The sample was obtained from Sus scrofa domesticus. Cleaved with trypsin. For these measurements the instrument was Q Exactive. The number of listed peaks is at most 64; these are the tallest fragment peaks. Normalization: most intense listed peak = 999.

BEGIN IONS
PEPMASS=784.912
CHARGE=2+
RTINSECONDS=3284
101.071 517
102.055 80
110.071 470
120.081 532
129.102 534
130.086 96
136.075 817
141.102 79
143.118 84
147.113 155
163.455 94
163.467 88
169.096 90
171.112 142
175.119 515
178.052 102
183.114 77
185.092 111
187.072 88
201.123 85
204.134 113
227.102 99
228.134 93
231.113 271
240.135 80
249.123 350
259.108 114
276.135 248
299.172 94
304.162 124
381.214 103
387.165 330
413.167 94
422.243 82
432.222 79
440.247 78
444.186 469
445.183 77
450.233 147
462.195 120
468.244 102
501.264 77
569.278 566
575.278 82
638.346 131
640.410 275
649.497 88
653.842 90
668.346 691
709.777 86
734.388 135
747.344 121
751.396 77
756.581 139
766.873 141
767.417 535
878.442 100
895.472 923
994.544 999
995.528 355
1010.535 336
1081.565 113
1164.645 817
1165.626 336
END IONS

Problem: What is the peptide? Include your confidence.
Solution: EFQGLVQVVHQER - 0.99

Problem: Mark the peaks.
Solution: {"994.544": "y8", "895.472": "y7", "1164.645": "y10", "668.346": "y5", "569.278": "y4", "767.417": "y6", "120.081": "imm. F", "101.071": "imm. Q", "175.119": "y1", "110.071": "imm. H", "444.186": "b4-H2O", "249.123": "a2", "387.165": "b3-H2O", "276.135": "internal FQ", "171.112": "internal GL", "638.346": "y11-NH3^2", "304.162": "y2", "462.195": "b4", "259.108": "b2-H2O", "878.442": "y7-NH3", "299.172": "internal QGL", "228.134": "internal VQ", "143.118": "internal GL-CO", "575.278": "b5", "102.055": "a1", "432.222": "y3"}

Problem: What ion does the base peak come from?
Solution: Identity of m/z 994.544: y8 - the last 8 residues (VQVVHQER), charge 1+.